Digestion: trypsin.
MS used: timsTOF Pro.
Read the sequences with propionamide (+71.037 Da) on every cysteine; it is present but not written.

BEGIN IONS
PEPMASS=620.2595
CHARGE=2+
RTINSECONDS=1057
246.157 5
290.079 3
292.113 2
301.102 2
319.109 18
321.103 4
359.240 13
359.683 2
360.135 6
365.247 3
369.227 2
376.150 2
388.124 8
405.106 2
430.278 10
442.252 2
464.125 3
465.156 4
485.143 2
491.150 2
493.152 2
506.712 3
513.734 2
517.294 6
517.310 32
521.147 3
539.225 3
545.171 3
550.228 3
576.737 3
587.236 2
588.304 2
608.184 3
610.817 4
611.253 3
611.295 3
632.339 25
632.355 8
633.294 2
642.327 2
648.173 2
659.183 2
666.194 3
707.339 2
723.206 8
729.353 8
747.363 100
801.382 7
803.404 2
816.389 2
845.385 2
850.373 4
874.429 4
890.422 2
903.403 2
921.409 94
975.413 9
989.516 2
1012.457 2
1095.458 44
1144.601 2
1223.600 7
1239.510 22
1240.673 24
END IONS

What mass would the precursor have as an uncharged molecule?
1238.504 Da, found by subtracting 1.00728 from the m/z and multiplying the difference by 2.

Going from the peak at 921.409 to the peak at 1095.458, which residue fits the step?
Taking the difference yields 174.049, in agreement with cysteine (C) with propionamide, residue mass 174.046.

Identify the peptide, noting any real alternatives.
SGCCDDSALAR
How sure: almost certain, 99%

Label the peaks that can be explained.
246.157: y2
290.079: internal CD
301.102: b3-H2O
319.109: b3
359.240: y3
405.106: internal CDD
430.278: y4
464.125: internal CCD
465.156: a4
493.152: b4
517.310: y5
521.147: internal GCCD
539.225: y9-H2O^2
576.737: y10^2
608.184: b5
611.253: prec-H2O^2
632.339: y6
723.206: b6
729.353: y7-H2O
747.363: y7
903.403: y8-H2O
921.409: y8
1095.458: y9
1239.510: prec

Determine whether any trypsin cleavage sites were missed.
No site was missed.

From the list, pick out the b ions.
b3, b4, b5 and b6.

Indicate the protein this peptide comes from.
Calmodulin-regulated spectrin-associated protein 3 (CAMSAP3, Q9P1Y5), residues 1020 to 1030.

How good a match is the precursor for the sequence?
+2.0 ppm, based on a calculated m/z of 620.2583.